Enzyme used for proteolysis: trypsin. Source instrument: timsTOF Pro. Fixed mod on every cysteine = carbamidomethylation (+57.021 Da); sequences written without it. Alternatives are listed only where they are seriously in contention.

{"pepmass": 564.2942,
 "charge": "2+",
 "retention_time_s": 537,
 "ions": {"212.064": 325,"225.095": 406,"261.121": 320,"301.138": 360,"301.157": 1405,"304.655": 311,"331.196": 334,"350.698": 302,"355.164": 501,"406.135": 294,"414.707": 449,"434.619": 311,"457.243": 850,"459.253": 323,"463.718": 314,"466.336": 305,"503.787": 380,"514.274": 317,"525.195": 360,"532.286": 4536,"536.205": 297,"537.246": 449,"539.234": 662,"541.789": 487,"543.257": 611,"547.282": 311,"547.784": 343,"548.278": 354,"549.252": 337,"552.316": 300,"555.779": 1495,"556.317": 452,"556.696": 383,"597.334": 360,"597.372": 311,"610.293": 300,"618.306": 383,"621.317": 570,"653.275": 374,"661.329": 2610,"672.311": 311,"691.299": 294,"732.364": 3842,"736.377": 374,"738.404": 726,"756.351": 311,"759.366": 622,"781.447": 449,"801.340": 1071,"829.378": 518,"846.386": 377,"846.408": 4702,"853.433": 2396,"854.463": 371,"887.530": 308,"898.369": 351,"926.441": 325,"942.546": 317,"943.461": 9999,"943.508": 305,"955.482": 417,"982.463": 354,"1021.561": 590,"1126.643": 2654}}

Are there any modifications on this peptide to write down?
No.

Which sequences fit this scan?
  AIPNAEGSNVR (firm)

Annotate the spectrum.
414.707 is y8-H2O^2; 463.718 is y9-NH3^2; 514.274 is y5-H2O; 532.286 is y5; 555.779 is prec-NH3^2; 661.329 is y6; 732.364 is y7; 829.378 is y8-NH3; 846.408 is y8; 926.441 is y9-NH3; 943.461 is y9

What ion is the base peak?
Peak m/z 943.461 -> y9: the last 9 residues (PNAEGSNVR), charge 1+.

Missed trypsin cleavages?
None.

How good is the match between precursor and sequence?
That is an error of +0.7 ppm, since the calculated m/z is 564.2938.

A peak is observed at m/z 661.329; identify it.
The m/z 661.329 peak is y6, meaning the last 6 residues (EGSNVR), charge 1+.